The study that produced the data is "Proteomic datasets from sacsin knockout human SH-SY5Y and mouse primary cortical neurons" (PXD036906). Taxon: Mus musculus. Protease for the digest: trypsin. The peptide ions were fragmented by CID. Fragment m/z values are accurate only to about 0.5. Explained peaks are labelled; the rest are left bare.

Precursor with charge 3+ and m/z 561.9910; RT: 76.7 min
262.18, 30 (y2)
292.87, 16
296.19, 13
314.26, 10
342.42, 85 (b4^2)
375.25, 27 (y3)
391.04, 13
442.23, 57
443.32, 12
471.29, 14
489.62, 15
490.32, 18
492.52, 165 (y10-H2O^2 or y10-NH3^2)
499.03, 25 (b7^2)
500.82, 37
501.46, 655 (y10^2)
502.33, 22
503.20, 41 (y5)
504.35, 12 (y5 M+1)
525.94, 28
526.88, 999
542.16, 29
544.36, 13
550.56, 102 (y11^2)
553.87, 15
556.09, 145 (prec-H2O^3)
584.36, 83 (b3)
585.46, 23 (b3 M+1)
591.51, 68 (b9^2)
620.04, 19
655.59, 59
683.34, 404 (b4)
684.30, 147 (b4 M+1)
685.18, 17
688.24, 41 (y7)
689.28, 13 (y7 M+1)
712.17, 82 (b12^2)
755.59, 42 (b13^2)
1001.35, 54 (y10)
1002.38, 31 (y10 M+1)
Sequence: [TMT6plex]-QLIVPSEQGGALSR - confident, 99%
Modified residues: a TMT 6/10/11-plex tag on the N-terminus
Chemical formula: C70[13C]4H127N20[15N]O23
Monoisotopic mass: 1682.9518 Da
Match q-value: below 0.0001
From protein: AP-3 complex subunit beta-2 (Ap3b2, Q9JME5)
Protein positions: 584-597
Species: Mus musculus
Neutral mass: 1682.951 Da
Order not shown by the fragments: Q1-I3, P5-E7, Q8-G9, G10-A11